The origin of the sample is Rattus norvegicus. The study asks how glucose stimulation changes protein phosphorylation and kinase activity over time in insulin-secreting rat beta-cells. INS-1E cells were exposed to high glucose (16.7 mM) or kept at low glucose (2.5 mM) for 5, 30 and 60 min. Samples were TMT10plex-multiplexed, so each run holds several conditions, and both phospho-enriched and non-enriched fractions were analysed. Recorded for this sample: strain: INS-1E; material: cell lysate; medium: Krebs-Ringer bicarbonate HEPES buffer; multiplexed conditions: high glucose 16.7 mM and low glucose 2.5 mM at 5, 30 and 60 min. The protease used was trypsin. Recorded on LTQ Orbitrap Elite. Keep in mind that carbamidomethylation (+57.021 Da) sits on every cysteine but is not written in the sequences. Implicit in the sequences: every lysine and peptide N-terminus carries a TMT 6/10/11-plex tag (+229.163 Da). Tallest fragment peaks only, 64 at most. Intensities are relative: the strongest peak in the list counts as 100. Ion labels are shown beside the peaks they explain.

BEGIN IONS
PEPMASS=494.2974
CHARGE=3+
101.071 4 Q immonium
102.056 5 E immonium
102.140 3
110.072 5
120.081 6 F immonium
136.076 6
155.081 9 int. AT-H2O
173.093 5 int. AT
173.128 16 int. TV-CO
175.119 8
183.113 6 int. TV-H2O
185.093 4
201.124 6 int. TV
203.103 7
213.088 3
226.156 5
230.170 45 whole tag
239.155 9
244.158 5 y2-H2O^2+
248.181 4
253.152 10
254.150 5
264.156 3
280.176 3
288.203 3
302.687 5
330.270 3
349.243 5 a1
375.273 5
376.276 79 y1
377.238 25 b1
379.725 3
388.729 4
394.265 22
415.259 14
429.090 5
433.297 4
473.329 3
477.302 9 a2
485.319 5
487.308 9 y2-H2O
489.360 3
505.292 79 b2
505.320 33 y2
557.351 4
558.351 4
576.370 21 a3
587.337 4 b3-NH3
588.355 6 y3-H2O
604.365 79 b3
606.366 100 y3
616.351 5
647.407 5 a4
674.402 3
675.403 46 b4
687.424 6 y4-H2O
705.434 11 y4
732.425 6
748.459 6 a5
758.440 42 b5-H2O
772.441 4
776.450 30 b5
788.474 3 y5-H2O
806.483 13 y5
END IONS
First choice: FQVATVTEK, 0.99
Formula: C62[13C]8H115N13[15N]2O19
Monoisotopic mass: 1479.8703 Da
Explained intensity: 80%
Cleavages seen: 8 of 8
From protein: Proteasome subunit beta type-4 (Psmb4, P34067)
Residues: 231-239
Precursor neutral mass: 1479.870 Da